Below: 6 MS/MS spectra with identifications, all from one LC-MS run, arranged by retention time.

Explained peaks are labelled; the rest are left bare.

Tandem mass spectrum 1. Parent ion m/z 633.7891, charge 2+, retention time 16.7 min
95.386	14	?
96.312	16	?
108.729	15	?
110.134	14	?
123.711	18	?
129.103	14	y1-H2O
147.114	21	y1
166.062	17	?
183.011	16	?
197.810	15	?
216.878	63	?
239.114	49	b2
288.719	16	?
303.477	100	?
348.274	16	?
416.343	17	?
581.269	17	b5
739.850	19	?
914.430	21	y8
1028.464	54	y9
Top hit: THNVEHEDTGK
P(correct): 0.90
PTMs: none | Bond coverage: 4 of 10

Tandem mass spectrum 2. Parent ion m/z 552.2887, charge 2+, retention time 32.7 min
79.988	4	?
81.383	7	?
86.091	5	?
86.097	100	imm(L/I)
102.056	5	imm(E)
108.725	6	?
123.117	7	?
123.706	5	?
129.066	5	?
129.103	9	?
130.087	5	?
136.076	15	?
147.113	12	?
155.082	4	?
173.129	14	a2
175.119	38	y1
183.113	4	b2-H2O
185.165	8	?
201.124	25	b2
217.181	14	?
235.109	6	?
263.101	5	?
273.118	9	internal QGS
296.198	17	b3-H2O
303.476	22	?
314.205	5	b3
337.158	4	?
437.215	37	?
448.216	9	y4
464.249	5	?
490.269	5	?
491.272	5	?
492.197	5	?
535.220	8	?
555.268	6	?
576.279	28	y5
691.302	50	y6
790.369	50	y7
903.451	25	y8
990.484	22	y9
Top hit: ISIVDQGSER
P(correct): 0.99
PTMs: none | Bond coverage: 7 of 9

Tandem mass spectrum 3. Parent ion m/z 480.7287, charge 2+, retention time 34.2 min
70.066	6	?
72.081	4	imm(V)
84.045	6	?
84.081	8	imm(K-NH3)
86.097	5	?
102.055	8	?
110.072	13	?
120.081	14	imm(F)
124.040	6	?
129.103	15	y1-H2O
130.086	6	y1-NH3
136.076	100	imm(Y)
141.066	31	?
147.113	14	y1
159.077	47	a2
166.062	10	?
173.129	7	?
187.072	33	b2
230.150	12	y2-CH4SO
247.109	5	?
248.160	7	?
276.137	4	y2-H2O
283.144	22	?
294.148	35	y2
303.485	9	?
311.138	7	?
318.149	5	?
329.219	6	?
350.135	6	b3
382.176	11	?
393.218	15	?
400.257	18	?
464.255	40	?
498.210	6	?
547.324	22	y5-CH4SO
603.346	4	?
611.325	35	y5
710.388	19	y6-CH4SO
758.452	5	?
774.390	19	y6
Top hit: ADYVFAM[+15.9949]K
P(correct): 0.98
PTMs: oxidation on M7 | Bond coverage: 4 of 7

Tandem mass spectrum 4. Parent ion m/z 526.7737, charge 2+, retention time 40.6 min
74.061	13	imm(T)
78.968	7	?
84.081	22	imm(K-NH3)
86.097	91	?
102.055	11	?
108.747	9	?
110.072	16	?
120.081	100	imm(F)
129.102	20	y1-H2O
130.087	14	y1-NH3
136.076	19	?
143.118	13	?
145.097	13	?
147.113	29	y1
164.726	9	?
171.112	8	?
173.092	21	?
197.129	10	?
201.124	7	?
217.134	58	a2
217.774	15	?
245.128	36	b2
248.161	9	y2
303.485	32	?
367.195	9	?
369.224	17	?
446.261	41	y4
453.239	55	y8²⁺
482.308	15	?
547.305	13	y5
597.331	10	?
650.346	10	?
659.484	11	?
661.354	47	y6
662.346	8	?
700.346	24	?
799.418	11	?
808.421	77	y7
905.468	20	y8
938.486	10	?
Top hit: FPFNTPTTK
P(correct): 0.99
PTMs: none | Bond coverage: 7 of 8

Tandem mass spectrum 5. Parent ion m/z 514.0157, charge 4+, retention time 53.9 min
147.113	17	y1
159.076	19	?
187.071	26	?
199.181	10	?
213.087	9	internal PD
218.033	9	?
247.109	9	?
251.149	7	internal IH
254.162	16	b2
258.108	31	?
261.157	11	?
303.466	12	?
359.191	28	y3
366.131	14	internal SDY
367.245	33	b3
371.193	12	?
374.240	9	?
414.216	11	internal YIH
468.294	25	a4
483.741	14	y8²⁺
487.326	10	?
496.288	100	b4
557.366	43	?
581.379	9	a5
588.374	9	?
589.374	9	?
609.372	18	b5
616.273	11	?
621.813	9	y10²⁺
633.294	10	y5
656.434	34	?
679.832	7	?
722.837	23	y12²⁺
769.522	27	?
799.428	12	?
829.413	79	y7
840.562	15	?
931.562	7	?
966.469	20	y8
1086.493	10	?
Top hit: RPIELSDYIHPVC[+58.0055]LPDK
P(correct): 0.90
Further peaks fit a co-eluting peptide: DAALVPSLLK (2+), giving b2 187.071, b3 258.108, b4 371.193, y5 557.366, y6 656.434, y7 769.522

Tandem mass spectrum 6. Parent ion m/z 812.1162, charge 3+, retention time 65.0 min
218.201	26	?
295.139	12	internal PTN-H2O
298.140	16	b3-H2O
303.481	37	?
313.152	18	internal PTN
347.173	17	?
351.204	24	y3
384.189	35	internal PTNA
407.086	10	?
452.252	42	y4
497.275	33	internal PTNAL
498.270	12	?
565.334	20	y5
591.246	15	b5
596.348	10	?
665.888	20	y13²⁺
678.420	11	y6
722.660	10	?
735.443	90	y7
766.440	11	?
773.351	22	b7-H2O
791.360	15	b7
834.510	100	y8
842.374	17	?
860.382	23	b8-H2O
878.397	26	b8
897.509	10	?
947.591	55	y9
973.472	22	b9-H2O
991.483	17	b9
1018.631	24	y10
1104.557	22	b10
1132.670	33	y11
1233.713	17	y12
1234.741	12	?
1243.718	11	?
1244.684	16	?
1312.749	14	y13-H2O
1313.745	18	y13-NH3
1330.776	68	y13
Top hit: DSLQM[+15.9949]SLSLLPTNALVGLITFGK
P(correct): 0.99
PTMs: oxidation on M5 | Bond coverage: 15 of 22

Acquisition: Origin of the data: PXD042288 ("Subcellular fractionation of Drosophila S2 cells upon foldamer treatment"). The sample comes from Drosophila melanogaster. Experimental condition: material: cultured cells; medium: Schneider's Drosophila medium; time: 48 h. Protease for the digest: trypsin. Mass spectrometer: Q Exactive HF. Fragmentation method: HCD.